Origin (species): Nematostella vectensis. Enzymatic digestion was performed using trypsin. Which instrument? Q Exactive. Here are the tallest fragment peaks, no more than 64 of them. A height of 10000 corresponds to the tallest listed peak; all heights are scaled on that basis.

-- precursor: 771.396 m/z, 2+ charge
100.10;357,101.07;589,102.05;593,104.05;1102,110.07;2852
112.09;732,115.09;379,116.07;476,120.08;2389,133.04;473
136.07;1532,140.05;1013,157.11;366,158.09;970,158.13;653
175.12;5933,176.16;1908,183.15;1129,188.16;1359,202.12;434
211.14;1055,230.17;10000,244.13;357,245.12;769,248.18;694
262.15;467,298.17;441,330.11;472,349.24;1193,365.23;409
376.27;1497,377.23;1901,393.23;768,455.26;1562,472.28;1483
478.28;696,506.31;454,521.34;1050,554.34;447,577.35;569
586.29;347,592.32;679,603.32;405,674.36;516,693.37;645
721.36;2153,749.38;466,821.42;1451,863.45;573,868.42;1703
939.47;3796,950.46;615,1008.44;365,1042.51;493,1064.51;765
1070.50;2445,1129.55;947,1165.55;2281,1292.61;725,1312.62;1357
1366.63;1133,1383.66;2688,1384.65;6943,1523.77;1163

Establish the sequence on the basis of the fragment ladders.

For the precursor at m/z 771.396 in charge state 2+, the neutral mass is 1540.777 Da.

y series, reading in from the C-terminus, initial value water plus a proton (19.018):
y1 175.12: +156.10 = R
y2 262.15: +87.03 = S
y4 472.28: +210.13 = a gap that fits L/I + P (order open)
y5 603.32: +131.04 = M
y6 674.36: +71.04 = A
y7 821.42: +147.06 = F
y8 950.46: +129.04 = E
y9 1064.51: +114.05 = N
y10 1165.55: +101.04 = T
Delta (MH+ - last y): 376.23 = F with the terminal +229.16

b series, reading in from the N-terminus, initial value a proton (1.007):
b1 377.23: +376.22 = F with the terminal +229.16
b2 478.28: +101.05 = T
b3 592.32: +114.04 = N
b4 721.36: +129.04 = E
b5 868.42: +147.06 = F
b6 939.47: +71.05 = A
b7 1070.50: +131.03 = M

Putting the steps together: [TMT6plex]-FTNEFAM[gap 210.13]SR. This is not a full sequence.

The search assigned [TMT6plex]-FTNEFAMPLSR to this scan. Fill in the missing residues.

210.13 Da is PL, whose residues add up to 210.137.
Whole peptide: calculated 1540.791 Da, measured 1540.777.

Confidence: 0.99
Fragment matches: 175.12 [y(1)]; 262.15 [y(2)]; 472.28 [y(4)]; 603.32 [y(5)]; 674.36 [y(6)]; 821.42 [y(7)]; 950.46 [y(8)]; 1064.51 [y(9)]; 1165.55 [y(10)]; 377.23 [b(1)]; 478.28 [b(2)]; 592.32 [b(3)]; 721.36 [b(4)]; 868.42 [b(5)]; 939.47 [b(6)]; 1070.50 [b(7)]; 157.11 [y(1)-H2O]; 158.09 [y(1)-NH3]; 245.12 [y(2)-NH3]; 455.26 [y(4)-NH3]; 586.29 [y(5)-NH3]; 349.24 [a(1)]; 693.37 [a(4)]; 1042.51 [a(7)]; 183.15 [PL-CO internal]; 211.14 [PL internal]; 298.17 [PLS internal]; 102.05 [imm. E]; 104.05 [imm. M]; 112.09 [imm. R-NH3]; 120.08 [imm. F]; 230.17 [cleaved tag]